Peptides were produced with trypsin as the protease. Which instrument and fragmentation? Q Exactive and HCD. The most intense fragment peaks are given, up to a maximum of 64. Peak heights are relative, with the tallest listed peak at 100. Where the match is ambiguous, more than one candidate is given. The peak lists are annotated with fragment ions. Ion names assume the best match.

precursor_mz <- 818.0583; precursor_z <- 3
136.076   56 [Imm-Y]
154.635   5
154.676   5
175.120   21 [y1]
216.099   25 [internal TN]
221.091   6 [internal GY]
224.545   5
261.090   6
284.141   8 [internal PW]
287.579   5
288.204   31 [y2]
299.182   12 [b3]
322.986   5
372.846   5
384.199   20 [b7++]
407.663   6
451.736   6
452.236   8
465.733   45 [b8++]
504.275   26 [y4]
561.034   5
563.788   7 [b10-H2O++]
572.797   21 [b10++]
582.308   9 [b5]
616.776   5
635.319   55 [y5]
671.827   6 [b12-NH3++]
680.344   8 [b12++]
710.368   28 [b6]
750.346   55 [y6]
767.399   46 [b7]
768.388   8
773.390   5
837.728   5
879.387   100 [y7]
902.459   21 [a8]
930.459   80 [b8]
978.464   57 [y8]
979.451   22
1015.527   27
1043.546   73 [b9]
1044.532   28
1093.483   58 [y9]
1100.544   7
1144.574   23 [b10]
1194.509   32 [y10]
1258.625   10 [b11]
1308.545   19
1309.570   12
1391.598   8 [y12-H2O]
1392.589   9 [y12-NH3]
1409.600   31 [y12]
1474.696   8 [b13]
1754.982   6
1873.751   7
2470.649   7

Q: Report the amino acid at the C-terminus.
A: It is arginine (R).

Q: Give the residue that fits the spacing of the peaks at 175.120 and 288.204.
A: For a gap of 113.084, the match is leucine or isoleucine (L/I), with residue mass 113.084.

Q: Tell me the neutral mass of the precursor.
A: 2451.153 Da, obtained as 3 × (m/z − 1.00728).

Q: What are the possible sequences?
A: AARPWQGYITNTDVEDMSELR [almost certain, 99%]

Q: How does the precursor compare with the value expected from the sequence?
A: Expected m/z 818.0569; deviation +1.7 ppm.

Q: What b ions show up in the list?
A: b3, b5, b6, b7, b8, b9, b10, b11, b12 and b13.

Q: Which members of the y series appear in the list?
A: y1, y2, y4, y5, y6, y7, y8, y9, y10 and y12.

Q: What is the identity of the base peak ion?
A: m/z: 879.387 | Ion: y7 | Description: the last 7 residues (EDMSELR), charge 1+